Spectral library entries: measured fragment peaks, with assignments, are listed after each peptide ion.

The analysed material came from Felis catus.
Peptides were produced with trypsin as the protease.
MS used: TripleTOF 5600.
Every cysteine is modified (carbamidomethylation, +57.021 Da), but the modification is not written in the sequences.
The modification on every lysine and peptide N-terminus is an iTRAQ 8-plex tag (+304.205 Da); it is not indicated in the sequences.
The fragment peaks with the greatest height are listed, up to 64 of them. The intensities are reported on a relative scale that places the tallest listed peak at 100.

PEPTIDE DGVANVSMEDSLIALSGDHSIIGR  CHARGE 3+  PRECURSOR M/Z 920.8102
m/z=682.401 intensity=100 ion=y6
m/z=1125.609 intensity=96 ion=y11
m/z=761.411 intensity=89 ion=b5
m/z=860.474 intensity=68 ion=b6
m/z=576.323 intensity=48 ion=b3
m/z=929.494 intensity=47 ion=b7-H2O
m/z=941.471 intensity=41 ion=y9
m/z=941.505 intensity=39
m/z=1054.575 intensity=35 ion=y10
m/z=947.503 intensity=34
m/z=1238.697 intensity=31 ion=y12
m/z=647.370 intensity=31 ion=b4
m/z=1125.564 intensity=30
m/z=1238.668 intensity=29
m/z=1054.540 intensity=29
m/z=647.350 intensity=29
m/z=545.340 intensity=27 ion=y5
m/z=941.445 intensity=26
m/z=420.240 intensity=25 ion=b1
m/z=860.442 intensity=24
m/z=854.451 intensity=24 ion=y8
m/z=761.380 intensity=23
m/z=1391.654 intensity=22 ion=b11-H2O
m/z=1391.626 intensity=21
m/z=477.257 intensity=19 ion=b2
m/z=947.535 intensity=18
m/z=576.301 intensity=17
m/z=576.344 intensity=17
m/z=1238.726 intensity=17
m/z=929.526 intensity=17
m/z=860.515 intensity=16
m/z=929.488 intensity=16
m/z=1078.535 intensity=15
m/z=597.269 intensity=14
m/z=1409.621 intensity=14
m/z=1322.642 intensity=13 ion=b10
m/z=1391.604 intensity=13
m/z=1078.560 intensity=13 ion=b8
m/z=1391.693 intensity=12
m/z=683.418 intensity=12
m/z=1207.591 intensity=12 ion=b9
m/z=854.424 intensity=11
m/z=929.459 intensity=11
m/z=420.219 intensity=10
m/z=463.150 intensity=10 ion=int SMED
m/z=860.468 intensity=10
m/z=314.096 intensity=10
m/z=110.070 intensity=10 ion=imm. H
m/z=832.476 intensity=9
m/z=947.516 intensity=9 ion=b7
m/z=261.090 intensity=9 ion=int ME
m/z=548.326 intensity=9 ion=a3
m/z=1060.543 intensity=9 ion=b8-H2O
m/z=763.373 intensity=8
m/z=345.232 intensity=8
m/z=665.377 intensity=8 ion=y6-NH3
m/z=1322.594 intensity=8
m/z=458.314 intensity=8 ion=y4
m/z=1238.623 intensity=8
m/z=219.079 intensity=8 ion=int SM
m/z=191.083 intensity=8 ion=int SM-CO
m/z=1409.642 intensity=7 ion=b11
m/z=225.098 intensity=7 ion=int HS
m/z=232.135 intensity=7
Estimated confidence: high, 99%

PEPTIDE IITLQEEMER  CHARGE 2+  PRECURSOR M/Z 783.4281
m/z=1261.649 intensity=100
m/z=1148.560 intensity=77 ion=y9
m/z=418.295 intensity=48 ion=b1
m/z=1035.481 intensity=42 ion=y8
m/z=175.119 intensity=15 ion=y1
m/z=1148.591 intensity=14
m/z=531.378 intensity=13 ion=b2
m/z=564.240 intensity=13 ion=y4
m/z=1347.655 intensity=11
m/z=305.211 intensity=11 ion=tag ion
m/z=201.180 intensity=11
m/z=390.297 intensity=10 ion=a1
m/z=934.422 intensity=9 ion=y7
m/z=435.200 intensity=8 ion=y3
m/z=141.098 intensity=8
m/z=1347.695 intensity=8
m/z=147.108 intensity=8
m/z=1423.731 intensity=8
m/z=143.101 intensity=8
m/z=821.327 intensity=7
m/z=219.193 intensity=6
m/z=304.226 intensity=6
m/z=821.359 intensity=6 ion=y6
m/z=203.183 intensity=6
m/z=145.100 intensity=5
m/z=934.456 intensity=5
m/z=1158.550 intensity=5
m/z=1345.636 intensity=5
m/z=1421.711 intensity=5
m/z=1421.750 intensity=5
m/z=1149.534 intensity=5
m/z=1425.756 intensity=5
m/z=1419.698 intensity=5
m/z=693.287 intensity=4 ion=y5
m/z=1419.737 intensity=4
m/z=1425.713 intensity=4
m/z=632.425 intensity=4 ion=b3
m/z=1419.761 intensity=4
m/z=1262.684 intensity=4 ion=b8
m/z=145.111 intensity=3
m/z=1131.633 intensity=3
m/z=435.219 intensity=3
m/z=1423.798 intensity=3
m/z=1243.639 intensity=3
m/z=418.176 intensity=3 ion=y3-NH3
m/z=1421.790 intensity=3
m/z=1423.773 intensity=3
m/z=1035.536 intensity=3
m/z=614.428 intensity=3 ion=b3-H2O
m/z=1158.583 intensity=3
m/z=221.194 intensity=2
m/z=1425.794 intensity=2
m/z=261.090 intensity=2 ion=int EM
m/z=258.108 intensity=2 ion=int QE
m/z=1345.671 intensity=2
m/z=387.147 intensity=2 ion=int QEE
m/z=503.383 intensity=2 ion=a2
m/z=745.509 intensity=2 ion=b4
m/z=1345.696 intensity=2
m/z=159.105 intensity=2
m/z=991.452 intensity=2
m/z=287.138 intensity=2 ion=y2-NH3
m/z=1419.789 intensity=2
m/z=614.401 intensity=2
Estimated confidence: high, 99%

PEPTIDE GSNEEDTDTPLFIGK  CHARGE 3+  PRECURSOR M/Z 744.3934
m/z=451.314 intensity=100 ion=y1
m/z=508.332 intensity=89 ion=y2
m/z=201.184 intensity=68
m/z=1152.481 intensity=47 ion=b8
m/z=183.149 intensity=45
m/z=211.145 intensity=45
m/z=136.075 intensity=44
m/z=219.193 intensity=40
m/z=621.414 intensity=38 ion=y3
m/z=692.344 intensity=38 ion=b4
m/z=768.488 intensity=37 ion=y4
m/z=1235.536 intensity=34 ion=b9-H2O
m/z=1253.539 intensity=33 ion=b9
m/z=305.208 intensity=33 ion=tag ion
m/z=936.398 intensity=33
m/z=508.355 intensity=30
m/z=621.434 intensity=29
m/z=821.374 intensity=29
m/z=203.182 intensity=28
m/z=143.106 intensity=27
m/z=362.232 intensity=26 ion=b1
m/z=824.370 intensity=26
m/z=539.311 intensity=26
m/z=205.189 intensity=25
m/z=691.388 intensity=23
m/z=768.511 intensity=23
m/z=937.419 intensity=22
m/z=223.199 intensity=21
m/z=936.435 intensity=21 ion=b6
m/z=420.235 intensity=21
m/z=564.295 intensity=21
m/z=918.401 intensity=21 ion=b6-H2O
m/z=145.100 intensity=20
m/z=358.209 intensity=20 ion=int PLF
m/z=145.110 intensity=20
m/z=1235.492 intensity=18
m/z=538.356 intensity=17
m/z=552.357 intensity=17
m/z=221.194 intensity=16
m/z=563.310 intensity=16 ion=b3
m/z=821.403 intensity=16 ion=b5
m/z=824.400 intensity=16
m/z=1037.454 intensity=15 ion=b7
m/z=468.272 intensity=15
m/z=1152.529 intensity=15
m/z=768.471 intensity=15
m/z=300.121 intensity=14
m/z=189.089 intensity=14
m/z=233.169 intensity=14
m/z=147.108 intensity=13
m/z=217.081 intensity=13
m/z=633.378 intensity=13
m/z=937.462 intensity=13
m/z=664.353 intensity=13 ion=a4
m/z=538.335 intensity=13
m/z=563.295 intensity=13
m/z=978.599 intensity=13
m/z=992.479 intensity=12
m/z=141.094 intensity=12
m/z=508.309 intensity=12
m/z=1134.465 intensity=12
m/z=139.087 intensity=12
m/z=1134.486 intensity=12 ion=b8-H2O
m/z=199.072 intensity=12
Estimated confidence: high, 99%

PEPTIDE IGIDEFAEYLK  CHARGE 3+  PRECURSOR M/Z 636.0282
m/z=451.317 intensity=100 ion=y1
m/z=418.294 intensity=66 ion=b1
m/z=832.465 intensity=56 ion=b5
m/z=136.075 intensity=54 ion=imm. Y
m/z=201.184 intensity=45
m/z=703.416 intensity=44 ion=b4
m/z=219.193 intensity=39
m/z=564.400 intensity=36 ion=y2
m/z=434.253 intensity=34
m/z=562.315 intensity=33
m/z=475.324 intensity=29 ion=b2
m/z=305.211 intensity=26 ion=tag ion
m/z=703.444 intensity=24
m/z=143.104 intensity=23
m/z=159.092 intensity=21
m/z=832.506 intensity=21
m/z=832.441 intensity=21
m/z=588.408 intensity=19 ion=b3
m/z=475.306 intensity=19
m/z=1179.636 intensity=18 ion=b8
m/z=979.541 intensity=18 ion=b6
m/z=245.076 intensity=16
m/z=732.416 intensity=16
m/z=145.107 intensity=15
m/z=145.098 intensity=15
m/z=833.491 intensity=15
m/z=979.509 intensity=14
m/z=1179.600 intensity=14
m/z=562.349 intensity=13
m/z=203.184 intensity=13
m/z=732.436 intensity=13
m/z=979.569 intensity=13
m/z=223.201 intensity=13
m/z=588.381 intensity=13
m/z=205.191 intensity=12
m/z=804.487 intensity=11
m/z=580.347 intensity=11
m/z=727.481 intensity=10
m/z=580.365 intensity=10
m/z=452.329 intensity=10
m/z=675.397 intensity=10
m/z=732.395 intensity=10
m/z=1050.590 intensity=9 ion=b7
m/z=147.109 intensity=9
m/z=221.194 intensity=9
m/z=560.405 intensity=9 ion=a3
m/z=149.118 intensity=8
m/z=928.539 intensity=8
m/z=141.091 intensity=8
m/z=727.450 intensity=8
m/z=139.085 intensity=8
m/z=680.316 intensity=8
m/z=675.414 intensity=8
m/z=779.405 intensity=7
m/z=265.116 intensity=7
m/z=233.135 intensity=7
m/z=280.159 intensity=7
m/z=249.158 intensity=7
m/z=703.469 intensity=7
m/z=215.119 intensity=7
m/z=452.309 intensity=6
m/z=169.137 intensity=6
m/z=304.229 intensity=6
m/z=362.176 intensity=6
Estimated confidence: high, 99%

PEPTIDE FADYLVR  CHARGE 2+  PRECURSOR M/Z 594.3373
m/z=883.464 intensity=100
m/z=550.333 intensity=69 ion=y4
m/z=638.351 intensity=55 ion=b3
m/z=175.119 intensity=50 ion=y1
m/z=136.076 intensity=38 ion=imm. Y
m/z=638.327 intensity=35
m/z=883.492 intensity=34
m/z=201.181 intensity=33
m/z=801.402 intensity=29 ion=b4
m/z=452.280 intensity=27 ion=b1
m/z=736.391 intensity=25 ion=y6
m/z=334.138 intensity=19
m/z=801.430 intensity=19
m/z=451.317 intensity=18
m/z=257.161 intensity=17 ion=y2-NH3
m/z=219.191 intensity=17
m/z=550.359 intensity=16
m/z=147.109 intensity=16
m/z=883.519 intensity=16
m/z=141.102 intensity=16
m/z=969.471 intensity=15
m/z=305.210 intensity=15 ion=tag ion
m/z=1041.573 intensity=14
m/z=665.371 intensity=12 ion=y5
m/z=736.423 intensity=12
m/z=1045.545 intensity=12
m/z=143.101 intensity=11
m/z=1029.566 intensity=11
m/z=1043.573 intensity=11
m/z=1045.581 intensity=11
m/z=1043.595 intensity=11
m/z=158.092 intensity=11 ion=y1-NH3
m/z=203.184 intensity=11
m/z=1041.548 intensity=11
m/z=914.467 intensity=10
m/z=1047.549 intensity=9
m/z=914.498 intensity=9 ion=b5
m/z=1047.604 intensity=9
m/z=533.328 intensity=9
m/z=376.246 intensity=9
m/z=773.394 intensity=8
m/z=772.421 intensity=8
m/z=424.280 intensity=8 ion=a1
m/z=350.135 intensity=8 ion=int ADY
m/z=523.305 intensity=8
m/z=1047.579 intensity=8
m/z=914.519 intensity=8
m/z=277.156 intensity=8
m/z=145.098 intensity=8
m/z=145.108 intensity=8
m/z=387.267 intensity=8 ion=y3
m/z=1027.558 intensity=7
m/z=249.160 intensity=7
m/z=523.325 intensity=7 ion=b2
m/z=786.495 intensity=7
m/z=883.419 intensity=7
m/z=1023.574 intensity=7
m/z=508.332 intensity=7
m/z=251.102 intensity=6
m/z=186.144 intensity=6
m/z=469.203 intensity=6
m/z=485.242 intensity=6
m/z=746.388 intensity=6
m/z=1025.556 intensity=6
Estimated confidence: high, 99%